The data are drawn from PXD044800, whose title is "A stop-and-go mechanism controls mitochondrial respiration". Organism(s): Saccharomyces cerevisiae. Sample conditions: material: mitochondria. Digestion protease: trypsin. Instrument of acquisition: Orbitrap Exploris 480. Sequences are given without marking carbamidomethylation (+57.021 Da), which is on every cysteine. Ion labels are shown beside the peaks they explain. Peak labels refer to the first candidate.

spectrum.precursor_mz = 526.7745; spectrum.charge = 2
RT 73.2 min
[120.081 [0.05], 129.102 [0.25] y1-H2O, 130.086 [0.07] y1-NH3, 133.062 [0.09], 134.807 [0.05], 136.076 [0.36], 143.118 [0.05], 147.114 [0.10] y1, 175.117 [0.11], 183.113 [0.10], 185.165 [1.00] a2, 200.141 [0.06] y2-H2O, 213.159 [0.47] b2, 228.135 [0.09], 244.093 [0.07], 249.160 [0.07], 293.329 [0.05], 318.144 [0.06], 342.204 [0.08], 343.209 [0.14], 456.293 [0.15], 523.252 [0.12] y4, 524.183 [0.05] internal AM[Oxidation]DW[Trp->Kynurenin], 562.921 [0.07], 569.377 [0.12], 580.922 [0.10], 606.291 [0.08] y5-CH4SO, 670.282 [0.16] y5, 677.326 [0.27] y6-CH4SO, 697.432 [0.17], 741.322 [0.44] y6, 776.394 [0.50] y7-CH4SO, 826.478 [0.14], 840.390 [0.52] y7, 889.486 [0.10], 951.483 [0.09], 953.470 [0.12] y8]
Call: VLVAM[Oxidation]DW[Trp->Kynurenin]AK - 85%
Modified residues: oxidation on M5 and oxidation to kynurenine on W7
Formula: C47H77N11O14S
Calculated mass: 1051.5372 Da
Error: -2.6 ppm
Cleavages seen: 6 of 8
Source protein: External NADH-ubiquinone oxidoreductase 1, mitochondrial (NDE1, P40215)
Protein positions: 542-550
Order taken from the database: D6-A8